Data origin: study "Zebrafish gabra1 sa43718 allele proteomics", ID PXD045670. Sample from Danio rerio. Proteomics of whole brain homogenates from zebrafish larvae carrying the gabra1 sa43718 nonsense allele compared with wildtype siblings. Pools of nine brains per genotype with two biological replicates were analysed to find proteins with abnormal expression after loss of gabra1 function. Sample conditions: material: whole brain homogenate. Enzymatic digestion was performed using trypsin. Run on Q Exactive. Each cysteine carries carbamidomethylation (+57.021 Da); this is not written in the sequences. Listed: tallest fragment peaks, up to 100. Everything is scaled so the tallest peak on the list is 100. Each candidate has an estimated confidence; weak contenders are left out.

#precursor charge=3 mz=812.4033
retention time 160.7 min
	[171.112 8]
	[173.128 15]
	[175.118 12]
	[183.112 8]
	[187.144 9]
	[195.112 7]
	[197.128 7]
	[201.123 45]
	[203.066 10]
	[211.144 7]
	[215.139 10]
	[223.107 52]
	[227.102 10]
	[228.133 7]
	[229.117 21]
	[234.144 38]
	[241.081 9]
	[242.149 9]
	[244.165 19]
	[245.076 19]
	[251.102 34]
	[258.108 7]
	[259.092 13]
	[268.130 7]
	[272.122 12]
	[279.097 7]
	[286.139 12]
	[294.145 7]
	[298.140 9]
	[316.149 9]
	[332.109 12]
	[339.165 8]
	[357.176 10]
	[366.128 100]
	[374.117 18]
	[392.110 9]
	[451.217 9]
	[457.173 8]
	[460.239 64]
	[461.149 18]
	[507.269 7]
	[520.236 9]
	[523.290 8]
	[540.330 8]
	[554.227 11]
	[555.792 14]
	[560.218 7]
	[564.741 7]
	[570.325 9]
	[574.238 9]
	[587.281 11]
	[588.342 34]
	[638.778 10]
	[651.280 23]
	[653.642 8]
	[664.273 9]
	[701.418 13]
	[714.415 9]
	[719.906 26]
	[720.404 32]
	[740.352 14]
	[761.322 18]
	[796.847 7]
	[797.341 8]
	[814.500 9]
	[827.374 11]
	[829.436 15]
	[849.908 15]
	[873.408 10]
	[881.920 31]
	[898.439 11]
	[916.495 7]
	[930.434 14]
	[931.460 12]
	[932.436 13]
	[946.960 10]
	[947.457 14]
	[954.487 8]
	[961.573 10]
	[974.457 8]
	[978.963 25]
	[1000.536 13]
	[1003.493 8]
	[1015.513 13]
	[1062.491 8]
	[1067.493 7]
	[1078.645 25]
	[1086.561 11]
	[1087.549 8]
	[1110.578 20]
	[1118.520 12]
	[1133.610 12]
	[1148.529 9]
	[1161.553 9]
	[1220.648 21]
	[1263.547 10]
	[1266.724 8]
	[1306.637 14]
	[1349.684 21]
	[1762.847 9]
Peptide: ISDEEVGDIQESGDFLIKPESK
Estimated confidence: 99%
Modified residues: none
Formula: C105H167N25O41
Precursor mass error: +5.3 ppm
Explained intensity: 29%
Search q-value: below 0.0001
Protein match: H/ACA ribonucleoprotein complex subunit DKC1 (dkc1, F1Q749)
Protein positions: 17-38
Taxon: Danio rerio
Order not fixed by the main ion series: V6-Q10, G13-D14, P19-E20, S21-K22
Explained peaks: 234.14 (y2); 460.24 (y4); 588.34 (y5); 701.42 (y6); 814.50 (y7); 961.57 (y8); 1133.61 (y10); 1220.65 (y11); 1349.68 (y12); 1161.55 (y21(2+)); 201.12 (b2); 316.15 (b3); 574.24 (b5); 570.33 (y5-H2O); 183.11 (b2-H2O); 298.14 (b3-H2O); 173.13 (a2); 268.13 (EVG-H2O internal); 272.12 (VGD internal); 286.14 (EVG internal); 332.11 (SDE internal); 357.18 (DIQ internal); 374.12 (DEE internal); 461.15 (SDEE internal)